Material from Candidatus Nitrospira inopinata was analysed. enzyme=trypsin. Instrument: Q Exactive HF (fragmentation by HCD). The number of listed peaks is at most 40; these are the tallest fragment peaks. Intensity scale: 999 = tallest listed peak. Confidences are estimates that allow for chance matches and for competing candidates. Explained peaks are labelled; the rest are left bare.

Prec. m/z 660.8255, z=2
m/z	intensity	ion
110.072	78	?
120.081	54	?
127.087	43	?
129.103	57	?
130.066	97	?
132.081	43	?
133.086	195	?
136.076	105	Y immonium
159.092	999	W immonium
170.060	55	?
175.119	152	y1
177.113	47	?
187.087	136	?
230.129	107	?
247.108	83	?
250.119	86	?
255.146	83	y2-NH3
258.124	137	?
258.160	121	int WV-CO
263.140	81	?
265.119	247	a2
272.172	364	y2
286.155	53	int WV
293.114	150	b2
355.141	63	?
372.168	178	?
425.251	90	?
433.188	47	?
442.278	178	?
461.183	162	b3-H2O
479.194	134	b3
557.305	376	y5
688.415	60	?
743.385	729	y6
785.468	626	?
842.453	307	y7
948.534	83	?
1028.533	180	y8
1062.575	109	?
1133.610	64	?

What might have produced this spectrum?
EYWVWGVEPR, probability 0.99

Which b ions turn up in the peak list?
b2 and b3.

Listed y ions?
y1, y2, y5, y6, y7 and y8.

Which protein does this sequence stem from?
Putative Iron(III) dicitrate transport protein FecA (NITINOP_1884, A0A0S4KUJ1), residues 391 to 400.

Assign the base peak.
At m/z 159.092 the ion is W immonium, which denotes the immonium ion of tryptophan.